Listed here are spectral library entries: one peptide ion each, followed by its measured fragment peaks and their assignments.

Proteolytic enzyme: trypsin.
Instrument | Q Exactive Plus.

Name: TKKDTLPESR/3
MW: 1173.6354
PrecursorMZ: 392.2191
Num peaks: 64
84.0453 11 imm(E-H2O)
84.0816 19 imm(K-NH3)
86.0972 23 imm(L/I)
88.0404 2 imm(D)
101.0718 2
102.0557 14 imm(E)
104.0535 37
110.0721 8
120.0814 3
129.1028 22
130.0690 10
136.0761 2
141.0664 3
149.0237 12
158.0635 2
159.0771 6
167.0343 3
173.0920 5
175.0906 15
175.1193 21 y1
181.0609 2
183.0780 2
187.0717 12
187.1445 2
199.0720 6
199.1085 3
201.0874 2
203.0855 6
217.0820 14
226.1181 2
227.1037 2
230.1512 2 b2
244.6278 23 y4^2
245.0776 17
245.1258 3 y2-NH3
262.1518 30 y2
271.1731 2
308.1970 3
312.1797 3
312.6896 3
316.1143 7
321.2038 10
330.2096 27
335.2000 2 b6-H2O^2
383.2167 17
419.6944 3
458.2655 2 int. KDTL
470.2380 2 y4-H2O
471.2227 6 y4-NH3
473.2740 3 b4
488.2477 100 y4
512.2585 11
541.3423 2
556.3116 3 b5-H2O
568.3463 3
574.3210 7 b5
586.3561 6
599.2936 10
638.2953 2
656.3133 34
687.4074 5 b6
727.3504 23
817.3998 2 y7
856.3876 3
Confidence: almost certain, 99%

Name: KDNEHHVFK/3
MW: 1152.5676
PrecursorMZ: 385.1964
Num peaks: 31
84.0816 100 imm(K-NH3)
86.0972 2
88.0403 2 imm(D)
110.0719 39 imm(H)
120.0812 16 imm(F)
123.4028 1
129.1027 31 y1-H2O
130.0867 18 y1-NH3
147.1132 17 y1
209.1407 7 int. HV-CO
230.0775 1 int. DN
237.1357 6 int. HV
265.6586 6 y4^2
275.1253 2 int. HH
276.1696 3 y2-H2O
294.1821 13 y2
341.1482 1 b3-NH3
366.1947 2
372.6605 4 b6-NH3^2
393.2494 5 y3
404.1713 1 int. EHH
470.1888 2 b4-NH3
496.1805 5 int. DNEH
513.2449 3 y8^2
530.3093 2 y4
579.2503 2
605.2398 1
607.2507 2 b5-NH3
624.2721 7 b5
633.2391 7
732.3073 4
Confidence: almost certain, 99%

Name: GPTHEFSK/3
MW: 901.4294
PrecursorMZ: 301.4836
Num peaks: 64
66.7227 2
68.9301 2
69.0709 2
70.0660 77 imm(P)
72.0816 100
74.0609 3 y1^2
84.0450 11 imm(E-H2O)
84.0816 64 imm(K-NH3)
86.0972 34
101.1079 5 imm(K)
102.0557 11 imm(E)
110.0717 17 imm(H)
112.0763 54
113.0601 3
117.1026 2
120.0810 8 imm(F)
127.0871 34 a2
129.1027 58 y1-H2O
130.0868 22 y1-NH3
147.1131 25 y1
154.5895 6
155.0817 7 b2
167.0936 2
171.1125 2
175.1195 2
194.6500 2
195.0880 6
207.0707 9
211.1206 2
213.0989 2
216.1342 5 y2-H2O
221.1042 2
222.0859 2
225.0808 5
234.1460 11 y2
239.1154 15
242.1866 2
256.1661 5
257.1979 3
258.1447 6
267.1086 2
275.2080 8
286.1395 12
292.1395 2
314.6874 2
319.0699 2
324.1618 6 y5^2
368.1591 6 int. THE
374.6854 7 y6^2
381.2139 9 y3
388.2955 5
401.7389 9
415.1838 13
447.2094 5
492.2445 7 y4-H2O
499.3257 3
510.2570 9 y4
517.3351 5
602.2581 2
620.2579 2
628.3633 2
646.3781 6
674.3716 2
717.3122 2
Confidence: almost certain, 99%

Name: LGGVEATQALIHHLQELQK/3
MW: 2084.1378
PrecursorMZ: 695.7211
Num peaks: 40
147.1125 27 y1
157.0977 16 int. GV
159.0910 21
163.0683 11
171.1125 47 b2
173.0555 89
173.1288 11
175.1189 18
186.1234 20
201.1225 43 int. VE-CO
203.1022 16
228.1338 100 b3
229.1189 15 int. VE
240.0973 12
258.1441 50 y2-NH3
272.1245 73
274.1033 13
275.1718 14 y2
299.2067 72 a4
301.1517 16 int. ATQ
327.2018 12 b4
371.1910 48 int. LQE
386.1865 12
388.2552 14 y3
448.2522 16 y7^2
517.2935 13 y4
628.3204 15 b7
644.2949 22
645.3400 15
758.4263 14 y6
815.4479 43 y14^2
879.9838 17 y15^2
880.4766 26
895.4984 60 y7
986.5410 24 y18^2
1019.5253 26
1032.5552 93 y8
1118.5994 20
1145.6304 45 y9
1258.7367 17 y10
Confidence: almost certain, 99%

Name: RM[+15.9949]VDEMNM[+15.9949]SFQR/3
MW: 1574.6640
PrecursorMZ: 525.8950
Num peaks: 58
110.0708 27
120.0809 47 imm(F)
129.0653 7
129.1021 60
130.0644 24
130.0859 14
136.0753 13
144.0231 6
147.1125 21
158.0921 9 y1-NH3
173.1278 9
175.1185 68 y1
211.0087 7
230.1140 7
244.1646 8
245.0764 7 int. DE
249.1224 8
258.1438 6
262.1516 7
286.1187 11
286.1497 13 y2-NH3
303.1766 46 y2
307.1848 6
314.1124 23
330.1109 8
397.1842 25
403.2145 12 b3
450.2466 56 y3
454.1753 7
454.2400 37 b4-CH4SO
493.2176 13
513.2781 11
517.2501 7
518.2393 38 b4
537.2781 100 y4
583.2802 40 b5-CH4SO
608.2440 36
609.2555 7
619.2840 10 a5
620.3112 28 y5-CH4SO
636.2739 11
644.3129 10
647.2783 96 b5
650.3102 10
657.3610 7
684.3110 12 y5
714.3183 9 b6-CH4SO
717.3279 22
721.3519 24
731.3549 10
734.3583 29 y6-CH4SO
778.3182 39 b6
798.3551 12 y6
808.3964 10
822.3539 10
828.3735 9
892.3586 10 b7
912.3772 8 y7-NH3
Confidence: almost certain, 99%